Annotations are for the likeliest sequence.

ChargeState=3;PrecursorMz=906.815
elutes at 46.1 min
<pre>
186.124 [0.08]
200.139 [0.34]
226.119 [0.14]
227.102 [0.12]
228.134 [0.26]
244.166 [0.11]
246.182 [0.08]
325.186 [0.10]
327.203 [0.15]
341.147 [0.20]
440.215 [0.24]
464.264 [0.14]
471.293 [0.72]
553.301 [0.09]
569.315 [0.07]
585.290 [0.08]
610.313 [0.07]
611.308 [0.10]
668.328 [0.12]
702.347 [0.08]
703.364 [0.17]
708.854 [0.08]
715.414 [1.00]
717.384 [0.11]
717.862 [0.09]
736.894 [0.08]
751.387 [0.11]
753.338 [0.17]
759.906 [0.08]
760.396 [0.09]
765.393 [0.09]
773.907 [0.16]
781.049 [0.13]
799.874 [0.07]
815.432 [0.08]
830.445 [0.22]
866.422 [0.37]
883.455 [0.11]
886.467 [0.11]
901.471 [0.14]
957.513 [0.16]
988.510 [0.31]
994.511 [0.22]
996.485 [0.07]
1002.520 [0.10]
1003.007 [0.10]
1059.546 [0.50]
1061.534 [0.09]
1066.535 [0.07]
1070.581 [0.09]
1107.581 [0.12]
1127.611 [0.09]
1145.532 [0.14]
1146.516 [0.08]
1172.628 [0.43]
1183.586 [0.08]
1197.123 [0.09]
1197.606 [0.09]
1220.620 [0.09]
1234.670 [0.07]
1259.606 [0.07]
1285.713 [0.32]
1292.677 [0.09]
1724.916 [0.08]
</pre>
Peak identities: y2 = 246.182, y4 = 471.293, y6 = 715.414, y7 = 830.445, y8 = 901.471, y9 = 988.510, y10 = 1059.546, y11 = 1172.628, y12 = 1285.713, y16 = 1724.916, b2 = 228.134, b3 = 327.203, b4 = 464.264, b6 = 753.338, b7 = 866.422, b8 = 994.511, b10 = 1220.620, b13^2 = 773.907, b18^2 = 1002.520, y8-18 = 883.455, b12-17^2 = 708.854, b13-17^2 = 765.393, a2 = 200.139, int(PQ) = 226.119, int(PE) = 227.102, int(PQV) = 325.186, int(PEN) = 341.147, int(PENV) = 440.215, int(PENVL) = 553.301
Match: NIVHC(pam)DLKPENVLLASADPFPQVK [more likely than not, 75%]
Observed mass: 2717.423 Da

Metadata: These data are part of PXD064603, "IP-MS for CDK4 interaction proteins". This one is from Homo sapiens. The sample was digested using trypsin. Mass spectrometer: Orbitrap Fusion Lumos. Fragmentation method: HCD.